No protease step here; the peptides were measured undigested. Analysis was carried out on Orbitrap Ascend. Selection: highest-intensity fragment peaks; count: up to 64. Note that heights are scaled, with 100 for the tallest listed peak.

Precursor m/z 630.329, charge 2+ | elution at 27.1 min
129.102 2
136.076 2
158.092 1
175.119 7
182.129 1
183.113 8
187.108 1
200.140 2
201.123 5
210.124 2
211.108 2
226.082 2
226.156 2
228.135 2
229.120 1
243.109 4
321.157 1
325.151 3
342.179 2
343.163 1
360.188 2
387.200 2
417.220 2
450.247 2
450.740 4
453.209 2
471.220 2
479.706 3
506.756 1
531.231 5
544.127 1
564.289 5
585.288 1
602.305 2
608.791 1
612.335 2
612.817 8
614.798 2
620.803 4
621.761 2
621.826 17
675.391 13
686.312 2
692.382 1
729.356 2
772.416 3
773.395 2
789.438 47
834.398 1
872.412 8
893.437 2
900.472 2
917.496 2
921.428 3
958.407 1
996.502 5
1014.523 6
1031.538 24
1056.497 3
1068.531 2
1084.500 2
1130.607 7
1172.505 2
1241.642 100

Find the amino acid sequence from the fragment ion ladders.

The precursor sits at m/z 630.329 with charge 2+, so the neutral mass is 1258.643 Da.

Here is the y series, read from the C-terminus and starting from water plus a proton (19.018):
y1 175.119: +156.101 = R
y3 417.220: +242.101 = a gap that could be N + Q
y4 564.289: +147.069 = F
y5 692.382: +128.093 = K
y6 789.438: +97.056 = P
y7 917.496: +128.058 = Q
y8 1031.538: +114.042 = N
y9 1130.607: +99.069 = V
MH+ - last y ion: 129.04 = E

b fragments, read from the N-terminus, starting with one proton (1.007):
b2 229.120: +228.113 = a gap that could be D + L/I, or E + V, or M + P
b3 343.163: +114.043 = N
b4 471.220: +128.057 = Q

Combined: EVNQPKF<242.101>R. These steps give only the mass of each gap.

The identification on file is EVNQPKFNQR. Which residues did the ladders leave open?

242.101 = NQ (calculated 242.102)
The whole peptide comes to 1258.642 Da, against 1258.643 measured.

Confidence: 99%
Matched peaks: 175.119 -> y1, 417.220 -> y3, 564.289 -> y4, 692.382 -> y5, 789.438 -> y6, 917.496 -> y7, 1031.538 -> y8, 1130.607 -> y9, 229.120 -> b2, 343.163 -> b3, 471.220 -> b4, 158.092 -> y1-NH3, 772.416 -> y6-NH3, 900.472 -> y7-NH3, 450.740 -> y7-NH3++, 211.108 -> b2-H2O, 325.151 -> b3-H2O, 453.209 -> b4-H2O, 201.123 -> a2, 226.156 -> int(PK), 243.109 -> int(NQ), 342.179 -> int(VNQ)